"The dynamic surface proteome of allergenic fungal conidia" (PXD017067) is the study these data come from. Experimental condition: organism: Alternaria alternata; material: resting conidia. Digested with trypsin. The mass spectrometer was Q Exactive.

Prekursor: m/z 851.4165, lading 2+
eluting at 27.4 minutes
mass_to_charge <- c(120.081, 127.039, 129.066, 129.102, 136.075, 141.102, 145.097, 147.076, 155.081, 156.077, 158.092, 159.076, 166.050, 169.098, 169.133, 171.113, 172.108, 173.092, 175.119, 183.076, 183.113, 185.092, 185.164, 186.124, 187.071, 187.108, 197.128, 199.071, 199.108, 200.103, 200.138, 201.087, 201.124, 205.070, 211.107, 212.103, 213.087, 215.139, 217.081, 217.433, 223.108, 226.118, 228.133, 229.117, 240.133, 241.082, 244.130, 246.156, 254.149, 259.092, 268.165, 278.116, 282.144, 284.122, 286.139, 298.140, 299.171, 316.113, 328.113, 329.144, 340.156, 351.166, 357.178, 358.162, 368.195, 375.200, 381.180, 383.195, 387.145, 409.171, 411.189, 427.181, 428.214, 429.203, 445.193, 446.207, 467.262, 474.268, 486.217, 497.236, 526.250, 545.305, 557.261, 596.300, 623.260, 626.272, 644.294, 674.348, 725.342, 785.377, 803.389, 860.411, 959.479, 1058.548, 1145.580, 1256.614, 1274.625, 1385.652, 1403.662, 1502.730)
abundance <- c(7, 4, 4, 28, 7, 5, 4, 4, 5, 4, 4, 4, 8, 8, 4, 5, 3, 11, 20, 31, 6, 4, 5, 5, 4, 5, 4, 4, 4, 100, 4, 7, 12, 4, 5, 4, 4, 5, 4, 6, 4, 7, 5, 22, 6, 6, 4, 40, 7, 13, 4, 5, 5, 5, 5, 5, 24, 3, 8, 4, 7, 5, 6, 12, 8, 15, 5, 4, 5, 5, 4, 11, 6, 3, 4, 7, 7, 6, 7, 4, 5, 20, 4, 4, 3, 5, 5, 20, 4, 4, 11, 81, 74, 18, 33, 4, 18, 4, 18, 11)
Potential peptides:
#1 AQVEESVVGEEAVEAR | 0.99
Formula: C70H116N20O29 | Theoretical neutral mass: 1700.8217 Da | Error: -1.9 ppm | Intensity explained: 73% | Cleavages seen: 14 of 15 | Measured neutral mass: 1700.818 Da
Labelled peaks: 200.103 = b2; 860.411 = y8; 959.479 = y9; 246.156 = y2; 1145.580 = y11; 183.076 = b2-NH3; 299.171 = b3; 229.117 = internal VE; 674.348 = y6; 545.305 = y5; 175.119 = y1; 1274.625 = y12; 1058.548 = y10; 1403.662 = y13; 375.200 = y3; 259.092 = internal EE; 201.124 = internal VE-CO; 358.162 = internal VEE; 173.092 = internal EA-CO; 1502.730 = y14; 803.389 = y7; 169.098 = internal SV-H2O; 201.087 = internal EA; 486.217 = internal QVEE; 241.082 = internal EE-H2O; 428.214 = b4; 357.178 = internal QVE; 474.268 = y4; 228.133 = internal QV; 626.272 = b6-H2O; 171.113 = internal AV; 211.107 = internal VE-H2O; 286.139 = internal VGE; 187.108 = internal SV; 282.144 = b3-NH3; 644.294 = b6; 158.092 = y1-NH3; 1256.614 = y12-H2O; 411.189 = b4-NH3; 199.071 = internal ES-H2O; 445.193 = internal VEES; 200.138 = internal QV-CO; 1385.652 = y13-H2O; 217.081 = internal ES; 557.261 = b5; 725.342 = b7-H2O; 159.076 = internal GE-CO; 187.071 = internal GE; 785.377 = y7-H2O; 172.108 = a2; 316.113 = internal GEE